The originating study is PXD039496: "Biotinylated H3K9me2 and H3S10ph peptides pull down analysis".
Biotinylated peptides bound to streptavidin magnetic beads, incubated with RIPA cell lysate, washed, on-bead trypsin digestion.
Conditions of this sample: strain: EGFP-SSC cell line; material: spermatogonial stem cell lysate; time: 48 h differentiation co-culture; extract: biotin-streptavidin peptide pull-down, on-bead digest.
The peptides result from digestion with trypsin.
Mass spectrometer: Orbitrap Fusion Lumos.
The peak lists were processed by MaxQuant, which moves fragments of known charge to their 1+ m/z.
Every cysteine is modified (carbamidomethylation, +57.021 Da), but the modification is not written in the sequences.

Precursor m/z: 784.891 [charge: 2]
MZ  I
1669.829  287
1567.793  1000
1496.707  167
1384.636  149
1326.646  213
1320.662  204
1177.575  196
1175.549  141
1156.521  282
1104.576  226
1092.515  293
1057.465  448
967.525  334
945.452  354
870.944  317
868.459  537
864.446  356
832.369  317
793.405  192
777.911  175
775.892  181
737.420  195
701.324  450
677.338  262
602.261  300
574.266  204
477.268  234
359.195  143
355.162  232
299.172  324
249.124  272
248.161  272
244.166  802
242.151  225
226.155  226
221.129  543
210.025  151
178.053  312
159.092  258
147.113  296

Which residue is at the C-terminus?
It is lysine (K).

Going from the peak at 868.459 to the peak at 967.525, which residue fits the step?
It works out to 99.066, which fits valine (V) (residue mass 99.068).

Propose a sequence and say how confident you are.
{"TFTDHVMLFTQTK": "99%"}

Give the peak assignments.
147.11 = y1, 248.16 = y2, 477.27 = y4, 737.42 = y6, 868.46 = y7, 967.53 = y8, 1104.58 = y9, 1320.66 = y11, 249.12 = b2, 602.26 = b5, 701.32 = b6, 832.37 = b7, 945.45 = b8, 1092.52 = b9, 359.20 = y3-NH3, 1175.55 = b10-H2O, 221.13 = a2, 574.27 = a5, 775.89 = parent-H2O++